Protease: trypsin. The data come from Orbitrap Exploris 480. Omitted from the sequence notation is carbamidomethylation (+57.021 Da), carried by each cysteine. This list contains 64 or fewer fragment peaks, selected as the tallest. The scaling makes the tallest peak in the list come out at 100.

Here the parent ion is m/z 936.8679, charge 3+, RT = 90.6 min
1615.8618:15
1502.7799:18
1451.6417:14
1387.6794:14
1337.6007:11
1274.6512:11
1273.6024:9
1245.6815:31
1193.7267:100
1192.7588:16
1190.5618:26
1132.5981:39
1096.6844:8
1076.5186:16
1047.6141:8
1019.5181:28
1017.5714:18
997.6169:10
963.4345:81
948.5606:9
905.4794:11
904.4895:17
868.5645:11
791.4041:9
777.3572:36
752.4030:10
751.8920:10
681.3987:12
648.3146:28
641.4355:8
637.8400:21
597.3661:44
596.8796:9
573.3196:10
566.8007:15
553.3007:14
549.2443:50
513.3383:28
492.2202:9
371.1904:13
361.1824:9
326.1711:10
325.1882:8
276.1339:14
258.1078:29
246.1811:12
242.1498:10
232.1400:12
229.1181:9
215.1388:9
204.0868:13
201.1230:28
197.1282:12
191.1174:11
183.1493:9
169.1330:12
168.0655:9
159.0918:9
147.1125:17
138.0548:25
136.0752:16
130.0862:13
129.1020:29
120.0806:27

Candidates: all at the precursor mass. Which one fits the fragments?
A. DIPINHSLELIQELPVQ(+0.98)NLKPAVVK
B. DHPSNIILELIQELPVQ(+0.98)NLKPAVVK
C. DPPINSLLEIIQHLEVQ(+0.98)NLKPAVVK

Candidate A, DIPINHSLELIQELPVQ(+0.98)NLKPAVVK.

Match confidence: 95%
Peak identities:
- 129.1020: y_1-H2O+
- 130.0862: y_1-NH3+
- 147.1125: y_1+
- 201.1230: a_2+
- 229.1181: b_2+
- 246.1811: y_2+
- 325.1882: internal-PIN
- 326.1711: b_3+
- 371.1904: internal-IQE
- 513.3383: y_5+
- 553.3007: b_5+
- 566.8007: b_10++
- 597.3661: y_11++
- 641.4355: y_6+
- 751.8920: b_13++
- 868.5645: y_8+
- 997.6169: y_9+
- 1019.5181: b_9+
- 1096.6844: y_10+
- 1132.5981: b_10+
- 1193.7267: y_11+
- 1245.6815: b_11+
- 1502.7799: b_13+
- 1615.8618: b_14+